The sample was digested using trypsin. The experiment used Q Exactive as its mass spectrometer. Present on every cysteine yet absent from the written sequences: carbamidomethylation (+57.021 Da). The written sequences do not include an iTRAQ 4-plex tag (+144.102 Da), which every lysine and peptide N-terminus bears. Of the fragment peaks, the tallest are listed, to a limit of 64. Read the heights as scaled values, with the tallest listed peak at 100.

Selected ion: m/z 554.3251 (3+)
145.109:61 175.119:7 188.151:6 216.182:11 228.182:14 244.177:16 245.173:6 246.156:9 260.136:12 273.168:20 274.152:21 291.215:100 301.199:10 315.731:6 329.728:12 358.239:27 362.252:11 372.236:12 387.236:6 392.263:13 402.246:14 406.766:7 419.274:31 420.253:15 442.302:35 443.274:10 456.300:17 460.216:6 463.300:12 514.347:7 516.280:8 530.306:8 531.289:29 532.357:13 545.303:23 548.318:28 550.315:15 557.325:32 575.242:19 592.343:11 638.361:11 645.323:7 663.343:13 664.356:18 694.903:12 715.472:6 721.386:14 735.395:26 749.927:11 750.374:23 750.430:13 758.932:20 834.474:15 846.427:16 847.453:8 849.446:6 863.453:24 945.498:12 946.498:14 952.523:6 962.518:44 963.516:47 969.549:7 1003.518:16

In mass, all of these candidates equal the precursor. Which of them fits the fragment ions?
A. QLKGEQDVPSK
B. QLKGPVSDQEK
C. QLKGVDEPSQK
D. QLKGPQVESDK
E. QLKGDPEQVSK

B, i.e. QLKGPVSDQEK.

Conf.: 0.99
Peak assignments: y1 = 291.215, cleaved tag = 145.109, b8^2 = 557.325, y3-17 = 531.289, y3 = 548.318, b4^2 = 358.239, y5 = 750.374, b1 = 273.168, b6^2 = 456.300, y8 = 1003.518, y2 = 420.253, y2-18 = 402.246, y7 = 946.498, y4 = 663.343, b3^2 = 329.728, y10^2 = 694.903, y9^2 = 638.361, y3-18 = 530.306, b5^2 = 406.766, y6 = 849.446, b4 = 715.472, a1 = 245.173